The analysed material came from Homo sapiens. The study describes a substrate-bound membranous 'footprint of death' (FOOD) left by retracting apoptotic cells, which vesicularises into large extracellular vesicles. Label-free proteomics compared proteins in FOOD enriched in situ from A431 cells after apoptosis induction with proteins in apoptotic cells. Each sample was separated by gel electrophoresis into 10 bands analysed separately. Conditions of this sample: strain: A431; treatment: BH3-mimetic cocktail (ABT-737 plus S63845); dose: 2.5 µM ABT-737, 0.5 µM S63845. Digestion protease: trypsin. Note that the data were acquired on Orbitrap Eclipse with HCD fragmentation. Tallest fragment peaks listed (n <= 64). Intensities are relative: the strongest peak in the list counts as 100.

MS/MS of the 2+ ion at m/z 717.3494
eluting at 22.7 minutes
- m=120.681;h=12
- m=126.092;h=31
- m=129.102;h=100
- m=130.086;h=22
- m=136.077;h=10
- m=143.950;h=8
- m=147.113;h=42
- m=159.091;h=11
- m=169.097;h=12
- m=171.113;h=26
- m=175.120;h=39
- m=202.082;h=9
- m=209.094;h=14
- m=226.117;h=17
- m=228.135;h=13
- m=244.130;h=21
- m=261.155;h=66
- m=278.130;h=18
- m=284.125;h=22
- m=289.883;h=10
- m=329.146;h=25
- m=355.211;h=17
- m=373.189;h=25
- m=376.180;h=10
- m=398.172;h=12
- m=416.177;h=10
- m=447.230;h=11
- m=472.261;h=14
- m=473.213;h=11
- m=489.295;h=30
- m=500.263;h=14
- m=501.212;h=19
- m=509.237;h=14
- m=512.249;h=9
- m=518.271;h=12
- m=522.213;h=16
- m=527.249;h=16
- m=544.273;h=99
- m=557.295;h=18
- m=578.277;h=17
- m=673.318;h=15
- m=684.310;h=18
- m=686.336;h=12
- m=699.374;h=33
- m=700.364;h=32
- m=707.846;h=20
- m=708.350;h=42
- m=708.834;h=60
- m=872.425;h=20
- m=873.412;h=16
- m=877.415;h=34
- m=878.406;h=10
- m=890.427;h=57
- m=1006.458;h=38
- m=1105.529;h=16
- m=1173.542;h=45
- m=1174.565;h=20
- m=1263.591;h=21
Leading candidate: [Acetyl]-KGTVEGFEPADNK
P(correct): 0.90
Modified residues: acetylation on the N-terminus
Formula: C62H96N16O23
Share of listed intensity explained: 60%
Measured neutral mass: 1432.684 Da
Order taken from the database: G6-F7, P9-A10
Ion assignments:
y1 +K: 147.113
y2 +N: 261.155
y3 +D: 376.180
y5 +PA: 544.273
y6 +E: 673.318
y8 +GF: 877.415
y9 +E: 1006.458
y10 +V: 1105.529
y12 +GT: 1263.591
b1 +[Acetyl]-K: 171.113
b2 +G: 228.135
b5 +TVE: 557.295
b8 +GFE: 890.427
b11 +PAD: 1173.542
y1-H2O: 129.102
y1-NH3: 130.086
y2-NH3: 244.130
y5-NH3: 527.249
b8-H2O: 872.425
b8-NH3: 873.412
b11-H2O++: 578.277
precursor-H2O++: 708.350
precursor-NH3++: 708.834
PA internal: 169.097
PAD internal: 284.125